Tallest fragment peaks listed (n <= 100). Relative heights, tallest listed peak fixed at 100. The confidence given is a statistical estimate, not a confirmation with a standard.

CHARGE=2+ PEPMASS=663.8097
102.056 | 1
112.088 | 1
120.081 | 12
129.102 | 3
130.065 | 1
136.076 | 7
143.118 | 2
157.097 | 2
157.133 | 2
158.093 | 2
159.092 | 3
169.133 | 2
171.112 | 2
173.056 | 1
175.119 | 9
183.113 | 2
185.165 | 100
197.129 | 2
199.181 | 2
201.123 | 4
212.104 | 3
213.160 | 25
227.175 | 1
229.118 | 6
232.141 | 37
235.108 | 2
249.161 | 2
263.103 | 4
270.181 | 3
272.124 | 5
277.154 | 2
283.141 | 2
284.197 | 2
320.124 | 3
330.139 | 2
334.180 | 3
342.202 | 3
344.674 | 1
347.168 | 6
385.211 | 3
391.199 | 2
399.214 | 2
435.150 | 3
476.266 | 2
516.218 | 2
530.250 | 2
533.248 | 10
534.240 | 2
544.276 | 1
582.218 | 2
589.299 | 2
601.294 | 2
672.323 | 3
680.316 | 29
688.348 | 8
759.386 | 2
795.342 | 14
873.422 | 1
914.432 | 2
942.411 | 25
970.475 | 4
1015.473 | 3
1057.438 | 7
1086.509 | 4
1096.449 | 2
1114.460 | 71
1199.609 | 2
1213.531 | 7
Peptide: LVGDFDFWDGR
Match probability: 0.99
Alternative assignments: none in contention
Calculated monoisotopic mass: 1325.6041 Da; Cleavages seen: 10 of 10; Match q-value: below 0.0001; Organism: Frankia alni; Observed mass: 1325.605 Da
Assigned peaks: [(112.088, "imm R-NH3"), (120.081, "imm F"), (129.102, "internal VG-CO"), (157.097, "internal VG"), (158.093, "y1-NH3"), (159.092, "imm W"), (173.056, "internal GD"), (175.119, "y1"), (185.165, "a2"), (213.160, "b2"), (232.141, "y2"), (235.108, "internal DF-CO"), (263.103, "internal DF"), (270.181, "b3"), (272.124, "internal VGD"), (320.124, "internal GDF"), (330.139, "y3-NH3"), (347.168, "y3"), (385.211, "b4"), (435.150, "internal GDFD"), (516.218, "y4-NH3"), (533.248, "y4"), (680.316, "y5"), (795.342, "y6"), (942.411, "y7"), (1057.438, "y8"), (1096.449, "y9-H2O"), (1114.460, "y9"), (1213.531, "y10")]

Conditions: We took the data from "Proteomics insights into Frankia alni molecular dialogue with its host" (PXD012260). The biological source of the sample is Frankia alni ACN14a. The sample: strain: ACN14a. Protein digestion was performed with trypsin. Instrument used: Q Exactive.